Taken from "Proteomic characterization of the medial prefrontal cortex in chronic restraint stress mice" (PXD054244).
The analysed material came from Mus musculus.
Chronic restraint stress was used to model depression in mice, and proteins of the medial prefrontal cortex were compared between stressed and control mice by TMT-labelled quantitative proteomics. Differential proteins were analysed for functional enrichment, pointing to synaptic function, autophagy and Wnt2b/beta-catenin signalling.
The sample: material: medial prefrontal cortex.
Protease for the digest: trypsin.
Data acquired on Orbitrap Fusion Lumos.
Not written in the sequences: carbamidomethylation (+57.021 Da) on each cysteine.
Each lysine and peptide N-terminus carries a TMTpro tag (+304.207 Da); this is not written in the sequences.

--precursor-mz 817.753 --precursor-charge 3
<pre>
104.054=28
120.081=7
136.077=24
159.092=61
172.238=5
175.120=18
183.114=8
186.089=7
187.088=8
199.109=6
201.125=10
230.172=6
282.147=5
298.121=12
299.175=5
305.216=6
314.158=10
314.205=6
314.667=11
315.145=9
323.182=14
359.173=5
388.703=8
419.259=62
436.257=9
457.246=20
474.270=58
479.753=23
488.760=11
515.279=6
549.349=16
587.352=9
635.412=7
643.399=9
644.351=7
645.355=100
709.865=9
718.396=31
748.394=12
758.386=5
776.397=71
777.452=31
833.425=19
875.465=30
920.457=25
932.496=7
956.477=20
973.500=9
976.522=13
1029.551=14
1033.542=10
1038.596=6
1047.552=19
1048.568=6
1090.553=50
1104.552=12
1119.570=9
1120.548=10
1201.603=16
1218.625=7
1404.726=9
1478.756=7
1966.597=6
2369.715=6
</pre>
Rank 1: NPEMVTAWQGLSDMLPTTR
Certainty: 99%
Mods: only the fixed ones
Elemental formula: C100[13C]7H172N26[15N]2O33S2
Matched intensity: 67%
Protein: Regulatory-associated protein of mTOR (Rptor, Q8K4Q0)
Measured neutral mass: 2450.237 Da
Stretches of unproven order: P2-E3, P16-T18
Fragment matches: 104.054 is imm. M | 159.092 is imm. W | 175.120 is y1 | 183.114 is internal VT-H2O | 186.089 is internal QG | 199.109 is internal PT | 201.125 is internal VT | 299.175 is internal QGL | 305.216 is cleaved tag | 315.145 is internal WQ | 359.173 is internal TAW | 419.259 is b1 | 457.246 is y4-NH3 | 474.270 is y4 | 587.352 is y5 | 645.355 is b3 | 718.396 is y6 | 758.386 is b4-H2O | 776.397 is b4 | 833.425 is y7 | 875.465 is b5 | 920.457 is y8 | 976.522 is b6 | 1029.551 is b7-H2O | 1033.542 is y9 | 1047.552 is b7 | 1090.553 is y10 | 1201.603 is y11-NH3 | 1218.625 is y11